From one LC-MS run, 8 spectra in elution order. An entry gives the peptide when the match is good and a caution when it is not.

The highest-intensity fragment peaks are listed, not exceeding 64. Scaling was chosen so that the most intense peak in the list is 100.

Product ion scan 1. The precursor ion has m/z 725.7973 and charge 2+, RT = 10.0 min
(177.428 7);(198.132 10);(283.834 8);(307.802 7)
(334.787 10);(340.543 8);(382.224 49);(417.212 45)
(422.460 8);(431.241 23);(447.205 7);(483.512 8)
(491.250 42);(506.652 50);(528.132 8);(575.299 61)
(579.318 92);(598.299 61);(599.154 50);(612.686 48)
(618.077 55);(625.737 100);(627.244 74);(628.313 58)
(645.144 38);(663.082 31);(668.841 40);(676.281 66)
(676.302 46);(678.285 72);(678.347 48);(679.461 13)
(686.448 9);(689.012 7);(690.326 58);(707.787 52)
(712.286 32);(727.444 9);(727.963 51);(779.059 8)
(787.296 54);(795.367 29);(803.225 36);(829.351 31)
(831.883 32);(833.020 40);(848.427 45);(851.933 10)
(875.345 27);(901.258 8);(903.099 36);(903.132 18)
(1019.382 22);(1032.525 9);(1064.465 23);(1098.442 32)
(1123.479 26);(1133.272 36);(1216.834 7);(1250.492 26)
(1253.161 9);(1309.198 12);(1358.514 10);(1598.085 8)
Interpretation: VTSEY(ph)TDGSQQR - 60%; VTS(ph)EYTDGSQQR - 5%
Positional isomers that this scan does not fully resolve.
Peak assignments (best match): y3 = 431.241, y5 = 575.299, y11^2 = 676.281, y6 = 690.326, y10 = 1250.492

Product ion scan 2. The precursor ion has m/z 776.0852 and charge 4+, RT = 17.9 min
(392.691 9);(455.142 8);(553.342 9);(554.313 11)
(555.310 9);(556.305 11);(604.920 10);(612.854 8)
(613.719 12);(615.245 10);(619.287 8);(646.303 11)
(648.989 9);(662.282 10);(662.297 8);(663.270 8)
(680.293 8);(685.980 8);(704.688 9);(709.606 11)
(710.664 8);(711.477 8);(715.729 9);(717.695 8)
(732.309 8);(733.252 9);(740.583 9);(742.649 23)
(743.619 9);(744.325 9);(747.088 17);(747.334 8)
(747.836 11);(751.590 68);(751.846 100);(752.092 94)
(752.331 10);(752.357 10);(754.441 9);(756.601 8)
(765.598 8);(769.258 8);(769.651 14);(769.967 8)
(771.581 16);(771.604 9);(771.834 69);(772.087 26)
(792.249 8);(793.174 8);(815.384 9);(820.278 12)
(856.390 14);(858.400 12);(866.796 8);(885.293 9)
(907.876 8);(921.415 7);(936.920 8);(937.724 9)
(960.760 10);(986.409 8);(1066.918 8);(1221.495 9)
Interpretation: unknown

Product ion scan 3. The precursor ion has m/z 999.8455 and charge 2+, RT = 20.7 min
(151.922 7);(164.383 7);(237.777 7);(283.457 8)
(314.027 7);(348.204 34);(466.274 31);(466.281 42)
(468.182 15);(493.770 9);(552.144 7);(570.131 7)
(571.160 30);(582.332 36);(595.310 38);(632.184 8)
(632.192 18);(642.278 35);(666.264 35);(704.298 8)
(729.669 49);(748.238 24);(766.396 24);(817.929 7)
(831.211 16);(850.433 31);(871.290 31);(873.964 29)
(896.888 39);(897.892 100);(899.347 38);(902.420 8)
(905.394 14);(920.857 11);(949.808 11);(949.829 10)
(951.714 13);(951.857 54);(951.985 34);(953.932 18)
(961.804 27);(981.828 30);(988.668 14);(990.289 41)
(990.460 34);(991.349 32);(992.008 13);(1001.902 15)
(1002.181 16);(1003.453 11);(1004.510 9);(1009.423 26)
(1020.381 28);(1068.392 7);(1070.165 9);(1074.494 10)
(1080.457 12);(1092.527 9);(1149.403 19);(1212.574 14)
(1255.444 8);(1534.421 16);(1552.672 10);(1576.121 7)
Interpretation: M(ox)GYTDC(cam)KNATGES(ph)SSS(ph)K - 10%; M(ox)GYTDC(cam)KNATGESSS(ph)S(ph)K - 10%; M(ox)GYTDC(cam)KNATGESS(ph)SS(ph)K - 10%
Positional isomers that this scan does not fully resolve.
Peak assignments (best match): precursor-17^2 = 991.349, y11 = 1255.444

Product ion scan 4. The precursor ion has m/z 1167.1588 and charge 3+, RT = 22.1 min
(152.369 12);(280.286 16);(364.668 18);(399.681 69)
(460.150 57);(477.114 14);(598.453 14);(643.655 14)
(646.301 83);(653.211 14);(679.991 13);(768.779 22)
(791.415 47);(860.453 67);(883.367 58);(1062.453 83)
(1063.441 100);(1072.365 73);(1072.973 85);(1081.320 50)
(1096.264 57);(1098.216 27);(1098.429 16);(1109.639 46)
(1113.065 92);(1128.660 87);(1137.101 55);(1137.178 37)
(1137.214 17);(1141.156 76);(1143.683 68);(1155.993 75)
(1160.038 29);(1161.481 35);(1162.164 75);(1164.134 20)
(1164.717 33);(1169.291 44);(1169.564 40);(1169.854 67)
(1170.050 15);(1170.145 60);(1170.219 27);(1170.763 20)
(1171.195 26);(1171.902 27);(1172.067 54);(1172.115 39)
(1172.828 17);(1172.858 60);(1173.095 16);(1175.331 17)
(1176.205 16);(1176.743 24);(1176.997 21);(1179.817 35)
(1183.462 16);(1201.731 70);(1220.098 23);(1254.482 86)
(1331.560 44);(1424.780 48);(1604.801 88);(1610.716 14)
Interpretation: unassigned

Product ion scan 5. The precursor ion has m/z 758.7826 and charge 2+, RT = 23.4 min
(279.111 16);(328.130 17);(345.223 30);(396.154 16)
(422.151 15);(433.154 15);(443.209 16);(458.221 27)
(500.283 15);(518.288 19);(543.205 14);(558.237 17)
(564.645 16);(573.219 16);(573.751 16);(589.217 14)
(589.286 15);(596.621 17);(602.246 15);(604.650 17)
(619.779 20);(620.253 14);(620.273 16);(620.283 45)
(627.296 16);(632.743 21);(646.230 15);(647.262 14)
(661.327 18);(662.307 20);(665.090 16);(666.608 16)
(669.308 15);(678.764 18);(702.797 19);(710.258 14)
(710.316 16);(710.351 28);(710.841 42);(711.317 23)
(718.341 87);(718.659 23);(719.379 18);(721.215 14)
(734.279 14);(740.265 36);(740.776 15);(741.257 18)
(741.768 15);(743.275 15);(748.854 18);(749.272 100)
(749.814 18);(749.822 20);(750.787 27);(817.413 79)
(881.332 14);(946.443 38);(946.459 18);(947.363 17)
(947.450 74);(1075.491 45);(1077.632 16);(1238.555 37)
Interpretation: no reliable match

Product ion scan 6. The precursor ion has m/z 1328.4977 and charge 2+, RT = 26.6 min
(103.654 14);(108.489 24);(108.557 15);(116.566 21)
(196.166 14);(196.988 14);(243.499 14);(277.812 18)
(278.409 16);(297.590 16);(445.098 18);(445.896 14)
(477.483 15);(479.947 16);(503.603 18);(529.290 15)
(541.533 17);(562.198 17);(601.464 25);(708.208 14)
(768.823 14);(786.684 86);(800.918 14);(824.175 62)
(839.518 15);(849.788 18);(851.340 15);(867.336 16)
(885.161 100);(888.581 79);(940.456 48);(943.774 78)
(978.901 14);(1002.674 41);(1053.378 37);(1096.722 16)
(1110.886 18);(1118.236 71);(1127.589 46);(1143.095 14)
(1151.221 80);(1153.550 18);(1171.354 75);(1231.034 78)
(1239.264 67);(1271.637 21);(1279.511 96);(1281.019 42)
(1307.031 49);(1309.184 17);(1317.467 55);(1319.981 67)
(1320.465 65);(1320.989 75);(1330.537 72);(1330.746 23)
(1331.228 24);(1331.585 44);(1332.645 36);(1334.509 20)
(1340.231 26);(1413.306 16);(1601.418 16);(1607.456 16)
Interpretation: not identified

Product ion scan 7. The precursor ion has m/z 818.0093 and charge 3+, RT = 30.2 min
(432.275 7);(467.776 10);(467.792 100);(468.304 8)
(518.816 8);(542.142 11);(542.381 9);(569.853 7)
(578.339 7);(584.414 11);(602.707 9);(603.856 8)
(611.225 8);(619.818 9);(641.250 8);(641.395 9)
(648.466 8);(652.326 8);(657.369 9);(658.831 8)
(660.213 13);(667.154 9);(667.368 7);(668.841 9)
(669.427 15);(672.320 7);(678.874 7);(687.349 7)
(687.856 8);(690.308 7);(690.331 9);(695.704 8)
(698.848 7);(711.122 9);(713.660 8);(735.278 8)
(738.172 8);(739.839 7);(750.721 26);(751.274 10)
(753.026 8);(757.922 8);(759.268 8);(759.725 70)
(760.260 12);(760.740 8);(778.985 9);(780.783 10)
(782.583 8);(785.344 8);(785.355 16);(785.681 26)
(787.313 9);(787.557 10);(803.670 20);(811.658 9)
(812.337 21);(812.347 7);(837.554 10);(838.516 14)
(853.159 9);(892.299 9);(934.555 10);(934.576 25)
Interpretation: unassigned

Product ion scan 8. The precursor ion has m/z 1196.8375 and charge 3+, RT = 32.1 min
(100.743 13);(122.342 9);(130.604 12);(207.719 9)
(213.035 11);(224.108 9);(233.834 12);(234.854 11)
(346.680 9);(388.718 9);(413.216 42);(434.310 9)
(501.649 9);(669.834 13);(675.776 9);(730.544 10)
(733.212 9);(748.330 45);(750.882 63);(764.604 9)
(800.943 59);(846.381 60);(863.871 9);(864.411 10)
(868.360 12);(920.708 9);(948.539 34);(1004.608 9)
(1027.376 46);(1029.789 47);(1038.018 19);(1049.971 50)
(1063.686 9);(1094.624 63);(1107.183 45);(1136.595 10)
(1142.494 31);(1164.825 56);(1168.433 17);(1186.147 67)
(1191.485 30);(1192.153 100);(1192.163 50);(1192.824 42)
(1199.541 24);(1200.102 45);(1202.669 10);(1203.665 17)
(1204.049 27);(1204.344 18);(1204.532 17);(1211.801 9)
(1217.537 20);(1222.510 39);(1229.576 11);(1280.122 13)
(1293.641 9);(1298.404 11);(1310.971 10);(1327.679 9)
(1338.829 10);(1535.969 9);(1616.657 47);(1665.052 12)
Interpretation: not identified

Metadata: The origin of the sample is Homo sapiens. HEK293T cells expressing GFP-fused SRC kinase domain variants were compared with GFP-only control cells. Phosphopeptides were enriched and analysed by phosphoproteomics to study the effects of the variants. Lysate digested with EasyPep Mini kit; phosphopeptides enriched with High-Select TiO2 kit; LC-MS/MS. Sample conditions: strain: HEK293T; material: cell lysate; extract: TiO2 phosphopeptide enrichment. The digestion used trypsin.